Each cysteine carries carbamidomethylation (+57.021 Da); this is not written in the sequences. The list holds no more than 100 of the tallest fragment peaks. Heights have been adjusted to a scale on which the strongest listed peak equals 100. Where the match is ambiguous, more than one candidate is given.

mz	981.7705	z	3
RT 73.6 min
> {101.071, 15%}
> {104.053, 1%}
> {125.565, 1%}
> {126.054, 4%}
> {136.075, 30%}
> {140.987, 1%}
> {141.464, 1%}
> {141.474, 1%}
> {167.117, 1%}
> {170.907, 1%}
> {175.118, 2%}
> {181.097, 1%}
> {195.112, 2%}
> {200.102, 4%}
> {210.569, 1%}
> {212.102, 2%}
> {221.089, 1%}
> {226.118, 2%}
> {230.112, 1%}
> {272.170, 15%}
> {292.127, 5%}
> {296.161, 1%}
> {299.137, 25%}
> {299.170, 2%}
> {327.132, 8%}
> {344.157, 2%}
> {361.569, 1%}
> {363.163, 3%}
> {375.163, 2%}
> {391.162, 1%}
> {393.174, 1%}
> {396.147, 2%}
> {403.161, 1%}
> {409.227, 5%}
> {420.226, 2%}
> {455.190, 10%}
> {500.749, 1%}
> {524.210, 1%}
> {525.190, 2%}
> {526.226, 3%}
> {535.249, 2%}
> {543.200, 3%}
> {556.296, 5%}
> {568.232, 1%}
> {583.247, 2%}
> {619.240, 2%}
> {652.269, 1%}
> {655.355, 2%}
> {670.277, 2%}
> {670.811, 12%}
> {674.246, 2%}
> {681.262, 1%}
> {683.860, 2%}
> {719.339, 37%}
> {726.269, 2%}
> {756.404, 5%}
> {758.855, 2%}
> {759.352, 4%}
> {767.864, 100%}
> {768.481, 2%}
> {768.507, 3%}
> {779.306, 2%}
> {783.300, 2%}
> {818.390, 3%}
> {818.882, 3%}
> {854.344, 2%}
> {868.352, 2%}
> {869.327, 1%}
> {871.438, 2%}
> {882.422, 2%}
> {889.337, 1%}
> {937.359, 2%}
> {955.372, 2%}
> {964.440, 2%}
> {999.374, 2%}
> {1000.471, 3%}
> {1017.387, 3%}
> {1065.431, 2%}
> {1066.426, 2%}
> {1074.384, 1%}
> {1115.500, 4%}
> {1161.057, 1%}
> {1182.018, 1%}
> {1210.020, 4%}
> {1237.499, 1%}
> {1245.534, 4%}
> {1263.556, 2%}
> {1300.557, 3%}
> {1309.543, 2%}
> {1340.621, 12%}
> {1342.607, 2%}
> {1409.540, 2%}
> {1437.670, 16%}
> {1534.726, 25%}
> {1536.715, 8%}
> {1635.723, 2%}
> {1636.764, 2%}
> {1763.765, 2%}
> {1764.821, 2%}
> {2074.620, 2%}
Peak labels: y1 +R (175.118), y2 +P (272.170), y3 +H (409.227), y4 +F (556.296), y5 +V (655.355), y6 +T (756.404), y7 +D (871.438), y8 +E (1000.471), y8(2+) (500.749), y9 +D (1115.500), y11 +PQ (1340.621), y11(2+) (670.811), y12 +P (1437.670), y12(2+) (719.339), y13 +P (1534.726), y13(2+) (767.864), y14(2+) +T (818.390), y16(2+) +GA (882.422), b2 +YY (327.132), b3 +Q (455.190), b4 +A (526.226), b5 +G (583.247), b6 +S (670.277), b9 +SEM (1017.387), b11 +YG (1237.499), b13 +AT (1409.540), y13-H2O(2+) (758.855), y13-NH3(2+) (759.352), y24-NH3(2+) (1300.557), b6-H2O (652.269), b8-H2O (868.352), b8-NH3 (869.327), b9-H2O (999.374), a2 (299.137), internal PP-CO (167.117), internal PP (195.112), internal QA (200.102), internal GAT-H2O (212.102), internal YG (221.089), internal PQ (226.118), internal GAT (230.112), internal YQ (292.127), internal TPP (296.161), internal QAGS (344.157), internal YQA (363.163), internal YGAT (393.174), internal PPPQD (535.249), imm(Q) (101.071), imm(M) (104.053), imm(Y) (136.075)
Likeliest peptide: YYQAGSSEMYGATPPPQDEDTVFHPR, probability 99%
Formula: C130H183N33O44S | Calculated monoisotopic mass: 2942.2817 Da | Matched intensity: 80%

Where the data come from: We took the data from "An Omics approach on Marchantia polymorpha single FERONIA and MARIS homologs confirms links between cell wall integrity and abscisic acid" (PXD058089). The material is from Marchantia polymorpha. Experimental condition: run type: fraction series; material: thallus with rhizoids; pooled conditions: Tak-1, Tak-2, Mpfer-1, Mpmri-1; extract: strong cation exchange fractionation; fraction: SCX fraction 8. Enzymatic digestion was performed using trypsin. Fragmentation by HCD; spectra measured on Q Exactive Plus.